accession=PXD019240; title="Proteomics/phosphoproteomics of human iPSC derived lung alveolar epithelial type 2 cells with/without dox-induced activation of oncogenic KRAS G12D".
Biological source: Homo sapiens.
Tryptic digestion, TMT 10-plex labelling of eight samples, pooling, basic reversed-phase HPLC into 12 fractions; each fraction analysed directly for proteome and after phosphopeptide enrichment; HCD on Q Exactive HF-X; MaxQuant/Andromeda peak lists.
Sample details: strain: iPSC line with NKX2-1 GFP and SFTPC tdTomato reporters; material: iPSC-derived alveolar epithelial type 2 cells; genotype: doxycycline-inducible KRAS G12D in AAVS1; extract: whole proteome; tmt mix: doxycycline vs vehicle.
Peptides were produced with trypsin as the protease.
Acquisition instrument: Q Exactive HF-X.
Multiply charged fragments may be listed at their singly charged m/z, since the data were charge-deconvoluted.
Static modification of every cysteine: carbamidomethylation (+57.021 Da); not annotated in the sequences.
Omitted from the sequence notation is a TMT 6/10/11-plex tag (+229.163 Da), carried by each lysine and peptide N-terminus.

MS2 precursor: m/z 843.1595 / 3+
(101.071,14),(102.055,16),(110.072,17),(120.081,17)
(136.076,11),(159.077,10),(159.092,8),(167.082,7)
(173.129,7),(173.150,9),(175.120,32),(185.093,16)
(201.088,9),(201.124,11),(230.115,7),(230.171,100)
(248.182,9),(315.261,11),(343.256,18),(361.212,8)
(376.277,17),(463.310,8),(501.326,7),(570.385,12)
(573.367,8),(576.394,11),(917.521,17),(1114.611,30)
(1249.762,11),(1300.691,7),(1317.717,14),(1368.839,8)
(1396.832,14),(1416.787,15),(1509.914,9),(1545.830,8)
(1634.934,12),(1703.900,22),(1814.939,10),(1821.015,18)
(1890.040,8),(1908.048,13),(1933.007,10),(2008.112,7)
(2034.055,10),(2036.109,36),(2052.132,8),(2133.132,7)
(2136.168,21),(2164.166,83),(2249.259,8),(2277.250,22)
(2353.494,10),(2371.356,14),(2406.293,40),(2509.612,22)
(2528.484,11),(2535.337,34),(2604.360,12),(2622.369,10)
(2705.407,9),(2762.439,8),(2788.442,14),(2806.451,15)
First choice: LGTVYEKFITPEDLSK [0.99]
Modified residues: only the fixed ones; Formula: C109[13C]12H194N21[15N]3O33; Calculated mass: 2526.4554 Da; Mass error: +0.5 ppm; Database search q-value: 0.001; Neutral mass: 2526.457 Da; Order taken from the database: G2-T3, V4-K7, P11-D13
Marked peaks:
102.055 immonium E
120.081 immonium F
136.076 immonium Y
230.171 whole tag
315.261 a1
343.256 b1
376.277 y1
463.310 y2
501.326 b3
576.394 y3
917.521 y6
1249.762 b7
1368.839 a8
1396.832 b8
1509.914 b9